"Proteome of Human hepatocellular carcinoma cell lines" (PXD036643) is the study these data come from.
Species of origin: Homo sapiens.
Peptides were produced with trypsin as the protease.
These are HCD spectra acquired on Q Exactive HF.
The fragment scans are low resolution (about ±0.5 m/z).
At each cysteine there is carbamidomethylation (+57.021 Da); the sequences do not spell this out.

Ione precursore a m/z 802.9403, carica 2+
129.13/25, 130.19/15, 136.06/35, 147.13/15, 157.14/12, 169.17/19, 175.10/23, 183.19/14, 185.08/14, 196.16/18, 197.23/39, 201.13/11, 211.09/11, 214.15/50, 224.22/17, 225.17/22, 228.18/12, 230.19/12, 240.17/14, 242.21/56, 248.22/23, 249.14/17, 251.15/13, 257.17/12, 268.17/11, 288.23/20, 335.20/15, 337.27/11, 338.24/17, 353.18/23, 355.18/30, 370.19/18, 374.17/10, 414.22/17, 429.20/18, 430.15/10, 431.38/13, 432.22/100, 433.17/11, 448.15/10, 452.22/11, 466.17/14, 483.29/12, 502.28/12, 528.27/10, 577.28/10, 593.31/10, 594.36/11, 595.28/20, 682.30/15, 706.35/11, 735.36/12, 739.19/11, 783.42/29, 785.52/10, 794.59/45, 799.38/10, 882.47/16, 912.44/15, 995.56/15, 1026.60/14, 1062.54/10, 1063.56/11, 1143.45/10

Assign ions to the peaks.
175.10 → y1
338.24 → y2
466.17 → y3
432.22 → y7(2+)
528.27 → b4
799.38 → b7
912.44 → b8
157.14 → y1-18
129.13 → a1
242.21 → a2
136.06 → imm Y

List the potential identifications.
  RIEELTGLLNQYR | 99%

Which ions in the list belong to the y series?
y1, y2, y3 and y7.